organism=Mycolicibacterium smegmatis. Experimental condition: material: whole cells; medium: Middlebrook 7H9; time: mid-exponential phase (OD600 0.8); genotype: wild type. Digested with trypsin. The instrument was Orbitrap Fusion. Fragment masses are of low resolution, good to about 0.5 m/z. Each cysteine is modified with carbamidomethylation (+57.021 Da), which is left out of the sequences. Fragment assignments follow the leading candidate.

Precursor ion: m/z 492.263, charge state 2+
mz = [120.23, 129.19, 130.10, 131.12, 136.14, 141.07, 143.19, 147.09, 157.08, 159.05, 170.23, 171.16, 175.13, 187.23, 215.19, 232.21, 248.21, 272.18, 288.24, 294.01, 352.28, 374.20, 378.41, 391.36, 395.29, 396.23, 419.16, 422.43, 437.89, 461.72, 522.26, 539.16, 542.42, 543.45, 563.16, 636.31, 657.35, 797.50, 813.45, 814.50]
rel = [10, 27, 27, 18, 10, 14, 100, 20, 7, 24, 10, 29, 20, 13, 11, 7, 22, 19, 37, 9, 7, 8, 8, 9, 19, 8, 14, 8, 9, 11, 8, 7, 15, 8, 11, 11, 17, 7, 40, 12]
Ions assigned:
147.09	y1
248.21	y2
395.29	y3
542.42	y4
657.35	y5
813.45	y7
171.16	b2
129.19	y1-H2O
130.10	y1-NH3
143.19	a2
120.23	F immonium
814.50	y7 isotope
First choice: AVGVDFFTK
Certainty: 99%
Calculated monoisotopic mass: 982.5124 Da
Share of listed intensity explained: 50%
Bonds covered: 6 of 8
Protein: Putative S-adenosyl-L-methionine-dependent methyltransferase MSMEG_1482/MSMEI_1446 (MSMEG_1482, A0QSH6)
Position in protein: 48-56